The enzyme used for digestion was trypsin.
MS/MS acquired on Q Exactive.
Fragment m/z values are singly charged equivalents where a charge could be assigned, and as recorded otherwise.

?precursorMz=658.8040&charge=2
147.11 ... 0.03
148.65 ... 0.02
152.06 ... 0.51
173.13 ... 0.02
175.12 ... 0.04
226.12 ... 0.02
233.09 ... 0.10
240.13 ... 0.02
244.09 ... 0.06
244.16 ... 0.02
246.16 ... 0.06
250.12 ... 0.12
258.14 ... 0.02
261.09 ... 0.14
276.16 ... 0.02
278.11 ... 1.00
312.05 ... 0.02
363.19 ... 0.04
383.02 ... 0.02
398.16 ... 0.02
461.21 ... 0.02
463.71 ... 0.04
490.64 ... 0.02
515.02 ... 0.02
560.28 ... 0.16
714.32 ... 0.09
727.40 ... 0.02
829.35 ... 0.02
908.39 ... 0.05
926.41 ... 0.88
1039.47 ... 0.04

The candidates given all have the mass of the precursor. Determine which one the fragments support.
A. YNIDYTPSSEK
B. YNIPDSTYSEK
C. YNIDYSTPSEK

Option B: YNIPDSTYSEK. How many b and y ions match? 6 for A, 8 for B and 6 for C.

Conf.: very strong
Ion assignments: 147.11 is y1, 276.16 is y2, 363.19 is y3, 714.32 is y6, 829.35 is y7, 926.41 is y8, 463.71 is y8++, 278.11 is b2, 258.14 is y2-H2O, 908.39 is y8-H2O, 261.09 is b2-NH3, 250.12 is a2